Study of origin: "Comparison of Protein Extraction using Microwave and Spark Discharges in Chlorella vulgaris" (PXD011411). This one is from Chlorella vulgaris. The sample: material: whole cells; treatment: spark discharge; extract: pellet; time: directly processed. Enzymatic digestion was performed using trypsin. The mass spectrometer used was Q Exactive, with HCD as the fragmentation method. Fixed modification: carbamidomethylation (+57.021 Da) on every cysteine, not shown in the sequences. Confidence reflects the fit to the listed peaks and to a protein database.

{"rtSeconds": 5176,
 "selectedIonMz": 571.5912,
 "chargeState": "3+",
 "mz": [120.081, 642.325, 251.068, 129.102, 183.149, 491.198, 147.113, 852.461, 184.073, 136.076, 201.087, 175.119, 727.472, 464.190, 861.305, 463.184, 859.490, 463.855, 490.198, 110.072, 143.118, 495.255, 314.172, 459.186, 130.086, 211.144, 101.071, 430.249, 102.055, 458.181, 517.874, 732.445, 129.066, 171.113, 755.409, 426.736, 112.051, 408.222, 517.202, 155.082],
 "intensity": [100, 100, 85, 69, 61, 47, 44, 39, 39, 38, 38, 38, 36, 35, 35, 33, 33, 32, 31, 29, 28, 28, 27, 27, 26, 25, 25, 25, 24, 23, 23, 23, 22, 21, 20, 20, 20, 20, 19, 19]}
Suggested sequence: NPGSM[Oxidation]DQDPIFSNFK (0.90)
Elemental formula: C74H109N19O26S
Error: +0.3 ppm
Explained intensity: 37%
Bond coverage: 6 of 14
Marked peaks:
m/z 101.071: immonium Q
m/z 120.081: immonium F
m/z 129.102: y1-18
m/z 130.086: y1-17
m/z 147.113: y1
m/z 408.222: y3
m/z 426.736: y7^2+
m/z 495.255: y4
m/z 642.325: y5
m/z 755.409: y6
m/z 852.461: y7
m/z 861.305: b8